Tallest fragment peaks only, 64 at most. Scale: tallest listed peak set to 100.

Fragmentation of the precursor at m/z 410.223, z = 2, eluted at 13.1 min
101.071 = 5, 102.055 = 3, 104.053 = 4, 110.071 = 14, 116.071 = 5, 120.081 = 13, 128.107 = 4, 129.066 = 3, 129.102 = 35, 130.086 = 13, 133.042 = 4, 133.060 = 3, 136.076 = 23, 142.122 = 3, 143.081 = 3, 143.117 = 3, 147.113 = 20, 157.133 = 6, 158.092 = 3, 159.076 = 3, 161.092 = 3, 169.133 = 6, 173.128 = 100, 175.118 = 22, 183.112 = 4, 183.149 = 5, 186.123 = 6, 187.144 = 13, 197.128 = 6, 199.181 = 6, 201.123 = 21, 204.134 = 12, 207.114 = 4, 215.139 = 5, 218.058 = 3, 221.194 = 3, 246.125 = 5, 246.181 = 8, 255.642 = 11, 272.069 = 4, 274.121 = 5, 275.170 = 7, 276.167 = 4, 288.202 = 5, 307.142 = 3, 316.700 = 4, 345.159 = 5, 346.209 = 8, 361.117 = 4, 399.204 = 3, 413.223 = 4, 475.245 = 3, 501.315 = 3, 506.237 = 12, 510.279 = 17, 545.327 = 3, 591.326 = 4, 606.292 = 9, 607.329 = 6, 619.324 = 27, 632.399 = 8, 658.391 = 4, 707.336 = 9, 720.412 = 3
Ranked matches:
- SILC(cam)AAGK [0.99]
PTMs: carbamidomethylation on C4 | Explained intensity: 47% | Bond coverage: 6 of 7 | Observed mass: 818.431 Da | Residues whose order the peaks leave open: S1-I2
Marked peaks:
mz,ion
147.11,y1
204.13,y2
275.17,y3
346.21,y4
506.24,y5
619.32,y6
201.12,b2
129.10,y1-H2O
130.09,y1-NH3
186.12,y2-H2O
183.11,b2-H2O
173.13,a2
345.16,internal-LC(cam)A
133.04,imm. C(cam)

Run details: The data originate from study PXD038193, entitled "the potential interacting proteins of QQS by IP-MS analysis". Organism of origin: Arabidopsis thaliana. The proteins were cleaved with trypsin. Fragmentation was carried out by HCD, with LTQ as the instrument.